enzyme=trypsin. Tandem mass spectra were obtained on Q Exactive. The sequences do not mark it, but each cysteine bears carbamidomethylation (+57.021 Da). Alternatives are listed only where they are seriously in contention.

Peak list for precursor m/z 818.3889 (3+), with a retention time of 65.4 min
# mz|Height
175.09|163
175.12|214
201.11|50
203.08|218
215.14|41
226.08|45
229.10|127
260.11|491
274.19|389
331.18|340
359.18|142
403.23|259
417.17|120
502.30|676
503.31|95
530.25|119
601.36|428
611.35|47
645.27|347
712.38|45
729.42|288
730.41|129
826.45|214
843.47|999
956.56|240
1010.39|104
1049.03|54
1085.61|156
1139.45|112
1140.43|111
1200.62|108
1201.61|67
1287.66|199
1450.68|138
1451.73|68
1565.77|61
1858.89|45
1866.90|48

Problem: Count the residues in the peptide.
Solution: Its length is 22 residues.

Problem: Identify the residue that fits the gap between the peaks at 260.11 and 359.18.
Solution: The two peaks differ by 99.07; this matches valine (V), residue mass 99.07.

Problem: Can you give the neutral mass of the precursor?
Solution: Taking the proton mass 1.00728 off the m/z and then multiplying by 3 gives 2452.145 Da.

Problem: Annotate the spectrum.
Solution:
175.12: y(1)
274.19: y(2)
403.23: y(3)
502.30: y(4)
601.36: y(5)
729.42: y(6)
843.47: y(7)
956.56: y(8)
1085.61: y(9)
1200.62: y(10)
1287.66: y(11)
1565.77: y(13)
1866.90: y(16)
203.08: b(2)
260.11: b(3)
359.18: b(4)
712.38: y(6)-NH3
826.45: y(7)-NH3
175.09: a(2)
331.18: a(4)
201.11: int PM-CO
229.10: int PM
530.25: int PMMGL
645.27: int PMMGLD

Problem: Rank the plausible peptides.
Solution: AMGVPMMGLDYSDEINQVVEVR (confidence 0.99)

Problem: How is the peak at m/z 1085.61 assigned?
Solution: m/z 1085.61 is identified as y(9), representing the last 9 residues (EINQVVEVR), charge 1+.

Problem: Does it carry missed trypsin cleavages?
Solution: No, none.